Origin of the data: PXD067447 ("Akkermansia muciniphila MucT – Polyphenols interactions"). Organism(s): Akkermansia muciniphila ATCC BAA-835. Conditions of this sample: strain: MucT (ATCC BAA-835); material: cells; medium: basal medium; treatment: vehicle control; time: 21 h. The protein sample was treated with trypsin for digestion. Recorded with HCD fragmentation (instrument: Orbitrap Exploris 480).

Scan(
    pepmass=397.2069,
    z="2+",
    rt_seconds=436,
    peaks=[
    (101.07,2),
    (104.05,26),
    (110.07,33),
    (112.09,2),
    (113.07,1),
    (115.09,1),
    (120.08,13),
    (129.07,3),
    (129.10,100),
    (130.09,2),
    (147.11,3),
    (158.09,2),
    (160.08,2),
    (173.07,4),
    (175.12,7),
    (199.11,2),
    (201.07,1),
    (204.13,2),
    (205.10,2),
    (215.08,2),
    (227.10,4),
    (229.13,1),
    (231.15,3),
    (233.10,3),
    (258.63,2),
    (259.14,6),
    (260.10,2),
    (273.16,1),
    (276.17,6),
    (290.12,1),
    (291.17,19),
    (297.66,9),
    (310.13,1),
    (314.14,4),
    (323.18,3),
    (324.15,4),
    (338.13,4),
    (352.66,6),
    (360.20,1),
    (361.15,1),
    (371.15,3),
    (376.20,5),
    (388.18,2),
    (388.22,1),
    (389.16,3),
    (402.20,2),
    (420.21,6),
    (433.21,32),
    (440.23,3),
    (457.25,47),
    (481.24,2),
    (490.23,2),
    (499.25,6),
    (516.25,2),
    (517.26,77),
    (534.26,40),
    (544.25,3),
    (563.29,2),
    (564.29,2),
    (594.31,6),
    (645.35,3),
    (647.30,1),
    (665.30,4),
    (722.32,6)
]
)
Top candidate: TGSEKSGK
Match confidence: 0.85
Alternatives: anything else, probability 0.15
Modified residues: none | Molecular formula: C31H56N10O14 | Calculated mass: 792.3977 Da | Error: +1.9 ppm | Intensity explained: 24% | Protein match: Uncharacterized protein (CXT95_08685, A0AAX0WKE0) | Protein positions: 7-14 | Protein's organism: Akkermansia muciniphila | Stretches of unproven order: T1-K5
What each peak is: 129.10: y1-H2O, 130.09: y1-NH3, 147.11: y1, 204.13: y2, 273.16: y3-H2O, 291.17: y3, 324.15: b7^2+, 647.30: b7